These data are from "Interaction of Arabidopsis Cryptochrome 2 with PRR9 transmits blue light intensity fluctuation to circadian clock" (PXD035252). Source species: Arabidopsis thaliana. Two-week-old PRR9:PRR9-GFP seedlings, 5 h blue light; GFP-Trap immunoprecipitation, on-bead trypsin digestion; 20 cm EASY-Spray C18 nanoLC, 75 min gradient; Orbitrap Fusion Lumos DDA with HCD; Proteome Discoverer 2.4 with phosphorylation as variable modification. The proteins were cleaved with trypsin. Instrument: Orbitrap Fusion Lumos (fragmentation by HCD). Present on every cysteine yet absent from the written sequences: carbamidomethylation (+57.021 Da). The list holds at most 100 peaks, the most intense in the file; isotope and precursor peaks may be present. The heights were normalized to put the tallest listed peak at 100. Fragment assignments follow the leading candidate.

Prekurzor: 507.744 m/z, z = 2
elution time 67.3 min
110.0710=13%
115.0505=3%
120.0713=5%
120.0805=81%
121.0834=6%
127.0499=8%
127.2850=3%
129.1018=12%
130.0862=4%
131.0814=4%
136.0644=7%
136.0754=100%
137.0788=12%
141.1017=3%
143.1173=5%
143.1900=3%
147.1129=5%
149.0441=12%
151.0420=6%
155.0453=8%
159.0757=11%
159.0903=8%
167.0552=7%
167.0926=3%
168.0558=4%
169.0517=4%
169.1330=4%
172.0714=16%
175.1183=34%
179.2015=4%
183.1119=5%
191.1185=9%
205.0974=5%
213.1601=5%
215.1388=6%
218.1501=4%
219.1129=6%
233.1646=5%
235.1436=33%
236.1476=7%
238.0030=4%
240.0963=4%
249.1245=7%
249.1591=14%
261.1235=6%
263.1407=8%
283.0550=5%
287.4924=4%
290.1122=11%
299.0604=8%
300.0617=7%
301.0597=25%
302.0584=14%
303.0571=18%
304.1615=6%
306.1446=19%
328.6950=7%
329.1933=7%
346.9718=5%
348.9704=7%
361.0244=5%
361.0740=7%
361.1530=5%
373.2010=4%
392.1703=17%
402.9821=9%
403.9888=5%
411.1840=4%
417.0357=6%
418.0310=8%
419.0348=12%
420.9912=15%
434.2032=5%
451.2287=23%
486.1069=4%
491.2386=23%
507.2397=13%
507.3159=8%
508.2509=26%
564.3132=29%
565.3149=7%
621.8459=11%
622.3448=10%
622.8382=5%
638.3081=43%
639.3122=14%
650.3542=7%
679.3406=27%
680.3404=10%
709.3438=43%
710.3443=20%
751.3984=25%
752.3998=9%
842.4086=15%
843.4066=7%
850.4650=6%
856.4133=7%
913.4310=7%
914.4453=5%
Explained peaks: 175.1183 -> y(1), 392.1703 -> y(3), 491.2386 -> y(4), 638.3081 -> y(5), 709.3438 -> y(6), 856.4133 -> y(7), 913.4310 -> y(8), 159.0757 -> b(2), 306.1446 -> b(3), 131.0814 -> a(2), 120.0805 -> imm F, 121.0834 -> imm F 13C, 639.3122 -> y(5) 13C, 710.3443 -> y(6) 13C
Best hit: TGFAFVGCR - confident
Modifications: only the fixed ones; Formula: C45H67N13O12S; Explained intensity: 28%; Cleavages seen: 7 of 8; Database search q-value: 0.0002; Precursor neutral mass: 1013.473 Da; Residues the ladder does not order: G7-C8